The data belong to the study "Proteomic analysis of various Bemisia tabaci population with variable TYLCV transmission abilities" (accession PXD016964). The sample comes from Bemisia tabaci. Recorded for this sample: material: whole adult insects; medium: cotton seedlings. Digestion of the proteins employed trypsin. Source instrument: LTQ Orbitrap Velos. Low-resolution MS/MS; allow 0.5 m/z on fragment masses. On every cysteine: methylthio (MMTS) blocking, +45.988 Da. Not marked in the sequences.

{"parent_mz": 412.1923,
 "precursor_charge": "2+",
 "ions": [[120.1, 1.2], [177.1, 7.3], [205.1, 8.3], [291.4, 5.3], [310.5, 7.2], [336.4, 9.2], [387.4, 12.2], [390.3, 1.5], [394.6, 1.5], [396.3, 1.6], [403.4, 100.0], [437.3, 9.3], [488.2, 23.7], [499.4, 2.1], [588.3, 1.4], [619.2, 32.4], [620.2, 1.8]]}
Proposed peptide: GFMTPDR (95%)
PTMs: none; Elemental formula: C35H54N10O11S; Mass error: +0.8 ppm; Backbone bonds with an ion: 3 of 6; Protein match: Troponin I (BEMITA_LOCUS4324, A0A9P0G4D5); Protein's organism: Bemisia tabaci; Residues the ladder does not order: G1-F2, P5-R7
Annotation: 387.4: y_3; 488.2: y_4; 619.2: y_5; 310.5: y_5 2+; 205.1: b_2; 336.4: b_3; 437.3: b_4; 177.1: a_2; 403.4: parent-H2O 2+; 120.1: imm(F); 620.2: y_5 iso1